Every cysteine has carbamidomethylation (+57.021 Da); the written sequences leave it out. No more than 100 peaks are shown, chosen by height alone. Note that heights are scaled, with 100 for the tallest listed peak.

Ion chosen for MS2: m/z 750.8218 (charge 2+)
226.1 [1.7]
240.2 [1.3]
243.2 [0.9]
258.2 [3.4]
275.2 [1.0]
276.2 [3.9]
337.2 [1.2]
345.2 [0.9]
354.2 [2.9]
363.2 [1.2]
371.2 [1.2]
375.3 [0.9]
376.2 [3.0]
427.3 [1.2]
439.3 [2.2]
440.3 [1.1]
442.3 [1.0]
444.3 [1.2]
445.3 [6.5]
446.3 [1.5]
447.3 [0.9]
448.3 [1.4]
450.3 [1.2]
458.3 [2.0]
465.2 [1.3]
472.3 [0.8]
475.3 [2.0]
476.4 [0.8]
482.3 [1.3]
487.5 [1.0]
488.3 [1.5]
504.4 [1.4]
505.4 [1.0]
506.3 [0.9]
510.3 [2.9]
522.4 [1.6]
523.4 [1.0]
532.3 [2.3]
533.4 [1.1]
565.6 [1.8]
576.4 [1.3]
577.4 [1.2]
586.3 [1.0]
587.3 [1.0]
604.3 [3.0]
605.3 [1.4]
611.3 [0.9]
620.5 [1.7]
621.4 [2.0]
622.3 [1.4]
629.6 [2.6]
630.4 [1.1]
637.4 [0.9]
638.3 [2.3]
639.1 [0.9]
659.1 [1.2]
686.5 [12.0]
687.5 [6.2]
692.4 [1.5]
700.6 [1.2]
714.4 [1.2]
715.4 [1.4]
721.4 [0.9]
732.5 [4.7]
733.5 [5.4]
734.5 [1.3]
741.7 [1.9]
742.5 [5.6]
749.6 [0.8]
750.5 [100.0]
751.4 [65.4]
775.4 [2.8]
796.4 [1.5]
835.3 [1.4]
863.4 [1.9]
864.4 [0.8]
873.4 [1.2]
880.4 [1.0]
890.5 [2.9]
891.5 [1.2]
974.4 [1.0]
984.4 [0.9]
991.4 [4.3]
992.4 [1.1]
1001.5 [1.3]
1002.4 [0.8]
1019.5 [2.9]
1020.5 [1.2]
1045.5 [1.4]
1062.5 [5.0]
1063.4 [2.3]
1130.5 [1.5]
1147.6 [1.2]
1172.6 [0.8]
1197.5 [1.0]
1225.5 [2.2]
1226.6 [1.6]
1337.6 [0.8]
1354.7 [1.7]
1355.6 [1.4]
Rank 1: [Gln->pyro-Glu]-QNQQEDHQAYEK
P(correct): 0.99
PTMs: cyclisation to pyroglutamate on the N-terminus
Molecular formula: C62H89N19O25
Calculated mass: 1499.6277 Da
Bond coverage: 10 of 11
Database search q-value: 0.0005
Neutral mass: 1499.629 Da
Peak annotations:
  226.1 b2
  258.2 y2-H2O
  276.2 y2
  337.2 b3-NH3
  354.2 b3
  439.3 y3
  465.2 b4-NH3
  482.3 b4
  510.3 y4
  611.3 b5
  621.4 y5-NH3
  686.5 y11-H2O²⁺
  741.7 precursor-H2O²⁺
  775.4 y6
  863.4 b7
  864.4 b7+i
  873.4 y7-NH3
  890.5 y7
  891.5 y7+i
  974.4 b8-NH3
  991.4 b8
  992.4 b8+i
  1001.5 y8-H2O
  1002.4 y8-H2O+i
  1019.5 y8
  1020.5 y8+i
  1045.5 b9-NH3
  1062.5 b9
  1063.4 b9+i
  1130.5 y9-NH3
  1147.6 y9
  1225.5 b10
  1226.6 b10+i
  1337.6 b11-NH3
  1354.7 b11
  1355.6 b11+i

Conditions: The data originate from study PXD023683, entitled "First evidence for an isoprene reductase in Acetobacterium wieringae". Experimental condition: organism: enrichment culture (Acetobacterium wieringae and Comamonas sp.); material: cells; medium: H2/bicarbonate minimal medium; treatment: isoprene; time: 10 days. Protein digestion was performed with trypsin. Recorded with HCD fragmentation (instrument: Orbitrap Fusion Lumos). Fragment masses are of low resolution, good to about 0.5 m/z.